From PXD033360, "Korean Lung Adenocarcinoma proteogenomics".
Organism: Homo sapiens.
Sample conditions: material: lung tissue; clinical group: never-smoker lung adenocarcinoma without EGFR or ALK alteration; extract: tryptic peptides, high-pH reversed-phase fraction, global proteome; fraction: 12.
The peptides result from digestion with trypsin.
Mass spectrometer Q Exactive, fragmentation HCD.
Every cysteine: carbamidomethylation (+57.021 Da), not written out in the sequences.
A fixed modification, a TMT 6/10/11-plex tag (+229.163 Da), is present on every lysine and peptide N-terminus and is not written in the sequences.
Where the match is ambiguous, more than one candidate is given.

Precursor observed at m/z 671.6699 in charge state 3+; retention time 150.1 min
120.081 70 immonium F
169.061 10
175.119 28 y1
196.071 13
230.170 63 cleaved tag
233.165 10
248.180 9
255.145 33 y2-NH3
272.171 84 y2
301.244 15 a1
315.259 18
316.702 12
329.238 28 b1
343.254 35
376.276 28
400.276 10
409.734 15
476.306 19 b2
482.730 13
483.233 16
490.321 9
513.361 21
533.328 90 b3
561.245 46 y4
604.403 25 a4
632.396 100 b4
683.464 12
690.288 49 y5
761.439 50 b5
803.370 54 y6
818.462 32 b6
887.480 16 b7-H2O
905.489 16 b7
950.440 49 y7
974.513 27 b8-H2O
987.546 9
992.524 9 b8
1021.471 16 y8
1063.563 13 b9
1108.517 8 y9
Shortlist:
#1 VFGVEGSSAFLECEPR (99%)
Elemental formula: C86[13C]4H138N21[15N]O28S; Theoretical neutral mass: 2011.9876 Da; Bond coverage: 14 of 15; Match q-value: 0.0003; Protein: Semaphorin-3B (SEMA3B, Q13214); Protein positions: 580-595; Observed mass: 2011.988 Da; Order taken from the database: C13-E14